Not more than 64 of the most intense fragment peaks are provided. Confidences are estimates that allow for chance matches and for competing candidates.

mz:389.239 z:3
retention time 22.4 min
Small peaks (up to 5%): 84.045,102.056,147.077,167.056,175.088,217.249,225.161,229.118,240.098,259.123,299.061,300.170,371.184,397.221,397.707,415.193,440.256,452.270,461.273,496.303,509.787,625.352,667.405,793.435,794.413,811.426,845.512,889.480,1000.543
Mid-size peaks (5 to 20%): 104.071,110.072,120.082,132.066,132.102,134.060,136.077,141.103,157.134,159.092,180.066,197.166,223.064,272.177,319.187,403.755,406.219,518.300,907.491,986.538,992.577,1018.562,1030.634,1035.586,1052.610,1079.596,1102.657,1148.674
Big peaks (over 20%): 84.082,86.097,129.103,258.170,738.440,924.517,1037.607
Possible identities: {"KLWAKRHNI": "99%"}
Modifications: none; Explained intensity: 46%; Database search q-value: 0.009; Protein: Poly(A) polymerase alpha (PAPOLA, P51003); Protein positions: 228-236; Precursor neutral mass: 1164.695 Da
Peak identities: Imm-K-NH3 = 84.082, Imm-L/I = 86.097, Imm-H = 110.072, y1 = 132.102, Imm-W = 159.092, b2-NH3 = 225.161, y2-NH3 = 229.118, b7-NH3²⁺ = 452.270, y5 = 667.405, y6 = 738.440, y7-NH3 = 907.491, y7 = 924.517, y8 = 1037.607

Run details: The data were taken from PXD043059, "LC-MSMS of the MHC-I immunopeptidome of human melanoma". Source species: Homo sapiens. Sample details: extract: MHC class I immunoprecipitated peptides. No protease was added before measurement. Instrument: orbitrap.